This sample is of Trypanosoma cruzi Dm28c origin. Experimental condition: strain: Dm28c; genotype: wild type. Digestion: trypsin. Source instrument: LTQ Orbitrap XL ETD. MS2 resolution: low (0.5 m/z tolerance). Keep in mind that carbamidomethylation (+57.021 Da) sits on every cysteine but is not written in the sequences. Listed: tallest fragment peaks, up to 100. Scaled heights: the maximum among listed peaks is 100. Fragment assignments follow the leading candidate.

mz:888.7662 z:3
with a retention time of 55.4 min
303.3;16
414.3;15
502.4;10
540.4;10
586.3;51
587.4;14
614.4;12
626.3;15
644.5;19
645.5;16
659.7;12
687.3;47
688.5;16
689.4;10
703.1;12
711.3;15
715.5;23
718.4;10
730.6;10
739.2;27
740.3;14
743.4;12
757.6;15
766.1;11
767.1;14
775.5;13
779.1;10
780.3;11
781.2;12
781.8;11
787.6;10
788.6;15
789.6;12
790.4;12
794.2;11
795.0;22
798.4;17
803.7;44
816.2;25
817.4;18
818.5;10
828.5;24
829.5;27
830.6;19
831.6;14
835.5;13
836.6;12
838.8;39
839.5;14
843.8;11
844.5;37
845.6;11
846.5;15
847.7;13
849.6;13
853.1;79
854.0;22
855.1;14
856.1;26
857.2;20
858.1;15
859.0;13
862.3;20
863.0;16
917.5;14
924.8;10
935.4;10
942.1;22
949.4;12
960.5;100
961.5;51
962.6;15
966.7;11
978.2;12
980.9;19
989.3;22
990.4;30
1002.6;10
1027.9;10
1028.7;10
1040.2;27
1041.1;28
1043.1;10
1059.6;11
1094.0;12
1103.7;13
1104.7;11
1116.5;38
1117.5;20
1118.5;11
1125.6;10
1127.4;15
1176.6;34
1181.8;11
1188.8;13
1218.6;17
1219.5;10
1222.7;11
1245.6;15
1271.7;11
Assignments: 303.3 -> y(2); 586.3 -> y(5); 587.4 -> y(5) isotope; 687.3 -> y(6); 798.4 -> y(7)-H2O; 803.7 -> b(16)++; 828.5 -> b(8)-H2O; 829.5 -> b(8)-NH3; 846.5 -> b(8); 853.1 -> b(17)++; 917.5 -> b(9); 960.5 -> y(9); 961.5 -> y(9) isotope; 966.7 -> y(19)++; 1040.2 -> b(21)++; 1059.6 -> y(10); 1116.5 -> y(11); 1117.5 -> y(11) isotope; 1181.8 -> b(24)++; 1245.6 -> b(25)++; 1271.7 -> b(12)-H2O
Putative IDs:
* TPLNHGLLAGEWMGAGVSGETPADQR (99%)
Formula: C114H178N34O38S | Precursor mass error: +0.2 ppm | Explained intensity: 35% | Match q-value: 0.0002 | From protein: Dipeptidyl-peptidase (TCDM_06384, V5BL63) | Taxon: Trypanosoma cruzi